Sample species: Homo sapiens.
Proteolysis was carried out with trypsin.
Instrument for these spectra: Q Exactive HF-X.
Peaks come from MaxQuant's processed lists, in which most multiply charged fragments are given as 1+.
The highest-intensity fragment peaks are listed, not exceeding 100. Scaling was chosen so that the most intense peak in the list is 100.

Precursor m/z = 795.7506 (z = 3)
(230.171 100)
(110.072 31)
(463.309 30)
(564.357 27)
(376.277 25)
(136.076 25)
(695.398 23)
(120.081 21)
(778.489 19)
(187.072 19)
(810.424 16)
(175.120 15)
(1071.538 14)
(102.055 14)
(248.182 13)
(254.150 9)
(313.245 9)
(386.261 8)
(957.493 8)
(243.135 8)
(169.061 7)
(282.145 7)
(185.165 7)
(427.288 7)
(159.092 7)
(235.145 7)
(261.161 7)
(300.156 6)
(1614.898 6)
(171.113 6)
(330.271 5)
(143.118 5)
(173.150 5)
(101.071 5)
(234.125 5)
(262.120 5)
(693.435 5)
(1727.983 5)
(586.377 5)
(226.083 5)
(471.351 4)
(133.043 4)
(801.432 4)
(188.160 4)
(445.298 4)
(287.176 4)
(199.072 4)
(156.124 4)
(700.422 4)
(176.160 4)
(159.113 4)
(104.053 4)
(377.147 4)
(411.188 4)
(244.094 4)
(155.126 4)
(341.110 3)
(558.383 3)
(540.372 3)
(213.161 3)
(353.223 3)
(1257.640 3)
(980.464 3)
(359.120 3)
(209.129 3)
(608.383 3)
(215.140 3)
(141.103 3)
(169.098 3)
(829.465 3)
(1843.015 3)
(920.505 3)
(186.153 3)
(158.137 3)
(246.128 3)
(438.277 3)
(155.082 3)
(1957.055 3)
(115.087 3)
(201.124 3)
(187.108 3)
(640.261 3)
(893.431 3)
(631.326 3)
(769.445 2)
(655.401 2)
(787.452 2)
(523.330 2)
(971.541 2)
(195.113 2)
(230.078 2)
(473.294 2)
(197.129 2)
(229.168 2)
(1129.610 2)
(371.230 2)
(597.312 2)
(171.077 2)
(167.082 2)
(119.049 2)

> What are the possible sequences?
EGLENDLK(tmt)SVNFDMTSK(tmt) (confidence 99%)

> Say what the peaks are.
intact tag (230.171); y2 (463.309); y3 (564.357); y1 (376.277); y4 (695.398); Imm-F (120.081); b2 (187.072); y5 (810.424); y7 (1071.538); a1 (102.055); y6 (957.493); b2-H2O (169.061); b3-H2O (282.145); b3 (300.156); y10 (1614.898); y11 (1727.983); internal DLK(tmt) (586.377); y2-H2O (445.298); internal NDLK(tmt) (700.422); Imm-M (104.053); internal NFD (377.147); b4-H2O (411.188); internal END-H2O (341.110); internal LK(tmt)S (558.383); internal LK(tmt)S-H2O (540.372); y9 (1257.640); internal END (359.120); y12 (1843.015); y13 (1957.055); b6-H2O (640.261)

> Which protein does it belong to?
Programmed cell death 6-interacting protein (PDCD6IP, Q8WUM4), residues 567 to 583.

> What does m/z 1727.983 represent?
m/z 1727.983: y11, the last 11 residues (LKSVNFDMTSK), charge 1+.

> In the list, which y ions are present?
y1, y2, y3, y4, y5, y6, y7, y9, y10, y11, y12 and y13.